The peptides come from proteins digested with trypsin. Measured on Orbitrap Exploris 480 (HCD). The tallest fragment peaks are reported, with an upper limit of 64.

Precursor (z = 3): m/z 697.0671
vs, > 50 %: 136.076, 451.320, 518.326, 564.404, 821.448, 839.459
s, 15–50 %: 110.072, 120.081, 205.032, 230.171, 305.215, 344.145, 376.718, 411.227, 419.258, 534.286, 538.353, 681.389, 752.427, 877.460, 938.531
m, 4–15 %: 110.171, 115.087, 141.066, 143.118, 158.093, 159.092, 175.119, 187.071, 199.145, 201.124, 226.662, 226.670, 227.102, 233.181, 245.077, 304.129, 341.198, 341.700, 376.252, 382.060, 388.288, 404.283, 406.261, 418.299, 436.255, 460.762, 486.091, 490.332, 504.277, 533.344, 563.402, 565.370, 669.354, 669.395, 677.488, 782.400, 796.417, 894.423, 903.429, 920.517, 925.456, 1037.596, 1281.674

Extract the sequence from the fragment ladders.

In neutral form, the 3+ precursor at m/z 697.0671 has a mass of 2088.179 Da.

y ladder, read from the C-terminal end, beginning with water plus a proton (19.018):
y1 451.320: +432.302 = K(+304.21)
y2 564.404: +113.084 = L/I
y3 677.488: +113.084 = L/I
Whole peptide (MH+) minus the last y ion: 1411.70 = an unresolved gap

b series, read from the N-terminus, starting from a proton (1.007):
b1 419.258: +418.251 = N with the terminal +304.21
b2 518.326: +99.068 = V
b3 681.389: +163.063 = Y
b4 752.427: +71.038 = A
b5 839.459: +87.032 = S
b6 938.531: +99.072 = V
b7 1037.596: +99.065 = V
b9 1281.674: +244.078 = a gap that fits D + E, or M(+15.99) + P (order open)

Joining the ladders at b 1281.674 and y 677.488: 131.03 = M

From these steps alone: [+304.2071]-NVYASVV[244.078]MLLK[+304.2071]. Mass does not tell L from I, so L stands for either.

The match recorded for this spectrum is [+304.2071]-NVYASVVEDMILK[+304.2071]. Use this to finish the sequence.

ED weighs 244.070, for the gap of 244.078.
Whole peptide: calculated 2088.179 Da, measured 2088.179.

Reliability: 0.99
Fragment ions:
imm. Y	136.08
internal VV	199.15
internal ED	245.08
whole tag	305.22
internal VED	344.15
b1	419.26
y1	451.32
a2	490.33
b2	518.33
y2	564.40
y3	677.49
b3	681.39
b4	752.43
b5-H2O	821.45
b5	839.46
b6-H2O	920.52
b6	938.53
b7	1037.60
b9	1281.67